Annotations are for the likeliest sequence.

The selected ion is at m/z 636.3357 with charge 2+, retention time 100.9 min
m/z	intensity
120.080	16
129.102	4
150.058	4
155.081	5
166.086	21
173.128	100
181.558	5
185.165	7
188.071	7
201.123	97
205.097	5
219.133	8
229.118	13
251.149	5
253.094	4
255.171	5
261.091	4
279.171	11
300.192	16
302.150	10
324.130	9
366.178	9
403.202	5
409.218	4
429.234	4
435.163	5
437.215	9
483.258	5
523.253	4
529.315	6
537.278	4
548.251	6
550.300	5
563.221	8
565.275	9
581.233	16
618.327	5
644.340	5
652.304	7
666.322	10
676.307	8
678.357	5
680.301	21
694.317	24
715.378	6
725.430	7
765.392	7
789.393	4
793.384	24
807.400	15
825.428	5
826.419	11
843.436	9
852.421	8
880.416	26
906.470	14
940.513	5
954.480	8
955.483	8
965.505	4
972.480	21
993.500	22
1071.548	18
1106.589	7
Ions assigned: [(166.086, "y1 +F"), (279.171, "y2 +L"), (529.315, "y4 +HI"), (644.340, "y5 +D"), (715.378, "y6 +A"), (843.436, "y7 +Q"), (972.480, "y8 +E"), (1071.548, "y9 +V"), (201.123, "b2 +SL"), (300.192, "b3 +V"), (429.234, "b4 +E"), (880.416, "b8"), (993.500, "b9 +I"), (1106.589, "b10 +L"), (825.428, "y7-H2O"), (173.128, "a2"), (852.421, "a8"), (965.505, "a9"), (229.118, "VE internal"), (251.149, "HI internal"), (253.094, "DH internal"), (324.130, "ADH internal"), (366.178, "DHI internal"), (437.215, "ADHI internal"), (120.080, "imm(F)")]
Match: SLVEQADHILF [0.99]
PTMs: none | Formula: C58H90N14O18 | Mass error: +0.9 ppm | Share of listed intensity explained: 58% | Bonds covered: 9 of 10 | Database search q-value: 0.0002 | Protein match: Antigen peptide transporter 1 (TAP1, Q03518) | Taxon: Homo sapiens | Precursor neutral mass: 1270.657 Da | Order not fixed by the main ion series: S1-L2

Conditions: Species: Homo sapiens. The protease used was chymotrypsin. Acquisition: HCD on Orbitrap Eclipse.